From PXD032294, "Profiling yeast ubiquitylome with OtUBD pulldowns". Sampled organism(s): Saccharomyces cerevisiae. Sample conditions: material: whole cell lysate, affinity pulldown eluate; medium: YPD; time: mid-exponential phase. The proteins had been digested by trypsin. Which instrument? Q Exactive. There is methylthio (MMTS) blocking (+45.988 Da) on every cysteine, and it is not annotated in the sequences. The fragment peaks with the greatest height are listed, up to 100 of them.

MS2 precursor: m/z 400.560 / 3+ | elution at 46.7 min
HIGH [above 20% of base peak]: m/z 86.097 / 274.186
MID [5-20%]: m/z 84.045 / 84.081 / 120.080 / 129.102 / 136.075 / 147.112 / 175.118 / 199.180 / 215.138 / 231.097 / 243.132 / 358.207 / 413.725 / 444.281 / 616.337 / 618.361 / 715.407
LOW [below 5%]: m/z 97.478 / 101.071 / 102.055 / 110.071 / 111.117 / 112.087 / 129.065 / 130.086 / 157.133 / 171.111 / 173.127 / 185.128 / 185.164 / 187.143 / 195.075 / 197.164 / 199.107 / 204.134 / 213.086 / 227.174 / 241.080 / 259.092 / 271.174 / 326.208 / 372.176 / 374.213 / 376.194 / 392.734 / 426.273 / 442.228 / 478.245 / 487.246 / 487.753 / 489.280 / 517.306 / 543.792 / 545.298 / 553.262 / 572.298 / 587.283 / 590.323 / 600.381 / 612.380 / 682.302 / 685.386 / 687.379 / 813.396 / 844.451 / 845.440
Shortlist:
1. IIEEPTKDVR | 99%
Chemical formula: C52H90N14O18
Backbone bonds with an ion: 8 of 9
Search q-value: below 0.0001
Taxon: Saccharomyces cerevisiae
Order not fixed by the main ion series: K7-D8
Interpreted peaks: [(84.045, "immonium E-H2O"), (84.081, "immonium K-NH3"), (86.097, "immonium L/I"), (102.055, "immonium E"), (112.087, "immonium R-NH3"), (171.111, "internal PT-CO"), (175.118, "y1"), (199.107, "internal PT"), (199.180, "a2"), (215.138, "internal IE-CO"), (227.174, "b2"), (231.097, "internal EE-CO"), (241.080, "internal EE-H2O"), (243.132, "internal IE"), (259.092, "internal EE"), (274.186, "y2"), (358.207, "y6 2+"), (372.176, "internal IEE"), (413.725, "y7-H2O 2+"), (442.228, "internal PTKD"), (478.245, "y8-H2O 2+"), (487.246, "y8 2+"), (517.306, "y4"), (543.792, "y9 2+"), (618.361, "y5"), (715.407, "y6"), (844.451, "y7")]